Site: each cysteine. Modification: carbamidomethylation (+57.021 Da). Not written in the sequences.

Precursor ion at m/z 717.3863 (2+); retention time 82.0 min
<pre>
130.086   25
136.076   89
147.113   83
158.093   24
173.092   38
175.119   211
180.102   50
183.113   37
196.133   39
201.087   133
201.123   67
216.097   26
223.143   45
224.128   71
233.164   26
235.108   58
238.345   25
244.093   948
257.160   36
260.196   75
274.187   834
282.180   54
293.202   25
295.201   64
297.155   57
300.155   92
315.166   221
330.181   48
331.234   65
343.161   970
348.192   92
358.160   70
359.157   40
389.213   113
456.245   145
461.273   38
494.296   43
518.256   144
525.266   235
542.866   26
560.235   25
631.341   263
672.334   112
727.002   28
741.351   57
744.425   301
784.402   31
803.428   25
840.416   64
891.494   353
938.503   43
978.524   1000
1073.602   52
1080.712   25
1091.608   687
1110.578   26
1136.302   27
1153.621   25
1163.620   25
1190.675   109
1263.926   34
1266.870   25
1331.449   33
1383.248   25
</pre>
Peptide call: [Carbamyl]-AEVLSFILEDVR
Match probability: 0.99
PTMs: carbamylation on the N-terminus
Theoretical neutral mass: 1432.7562 Da
Precursor mass error: +1.3 ppm
Bond coverage: 10 of 11
From protein: Symplekin (SYMPK, Q92797)
Location: 602-613
Measured neutral mass: 1432.758 Da
Residues the ladder does not order: A1-E2
Annotation:
ion	m/z
y1-NH3	158.093
y1	175.119
internal LS-H2O	183.113
internal LS	201.123
a2	216.097
internal SF	235.108
b2	244.093
y2-NH3	257.160
y2	274.187
a3	315.166
internal LSF-H2O	330.181
b3	343.161
internal LSF	348.192
internal LED	358.160
y3	389.213
b4	456.245
internal LSFI	461.273
y4	518.256
b5-H2O	525.266
y5	631.341
b6-H2O	672.334
y6	744.425
b7	803.428
y7	891.494
y8	978.524
y9-H2O	1073.602
y9	1091.608
y10	1190.675

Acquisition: Material from Homo sapiens was analysed. Recorded for this sample: clinical group: histologically normal; time: adult; material: CD4+ T cells; extract: basic reversed-phase peptide fractionation; method: basic reversed-phase fractionation, LTQ Orbitrap Elite; fraction: 16. Peptides were produced with trypsin as the protease. Fragmented using HCD.